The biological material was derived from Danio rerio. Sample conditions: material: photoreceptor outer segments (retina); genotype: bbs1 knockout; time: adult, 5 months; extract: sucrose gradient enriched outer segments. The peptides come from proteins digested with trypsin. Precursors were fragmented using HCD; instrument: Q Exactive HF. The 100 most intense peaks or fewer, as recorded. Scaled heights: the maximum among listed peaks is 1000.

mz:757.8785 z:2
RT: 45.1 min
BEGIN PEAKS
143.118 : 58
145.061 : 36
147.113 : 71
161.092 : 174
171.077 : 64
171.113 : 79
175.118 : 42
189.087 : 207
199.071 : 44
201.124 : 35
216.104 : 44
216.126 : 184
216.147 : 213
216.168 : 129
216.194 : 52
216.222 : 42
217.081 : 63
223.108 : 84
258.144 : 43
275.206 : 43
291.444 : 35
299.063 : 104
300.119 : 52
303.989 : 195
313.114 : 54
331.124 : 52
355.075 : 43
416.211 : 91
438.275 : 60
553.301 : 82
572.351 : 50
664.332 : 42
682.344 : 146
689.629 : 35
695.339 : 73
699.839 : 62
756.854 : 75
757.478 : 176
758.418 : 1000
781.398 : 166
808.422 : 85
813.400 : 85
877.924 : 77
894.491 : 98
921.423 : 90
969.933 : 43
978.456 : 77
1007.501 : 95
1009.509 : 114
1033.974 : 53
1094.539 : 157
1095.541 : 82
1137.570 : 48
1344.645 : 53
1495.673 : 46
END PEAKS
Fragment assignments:
147.11	y1
695.34	y5
808.42	y6
1007.50	y8
1094.54	y9
1344.65	y11
171.11	b2
258.14	b3
699.84	y12-NH3 2+
143.12	a2
1095.54	y9 13C
Leading candidate: VASYSAQLEQYQK (confidence 99%)
Formula: C67H103N17O23 | Precursor error: +0.8 ppm | Explained intensity: 16% | Cleavages seen: 7 of 12 | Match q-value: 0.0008 | Taxon: Danio rerio | Measured neutral mass: 1513.742 Da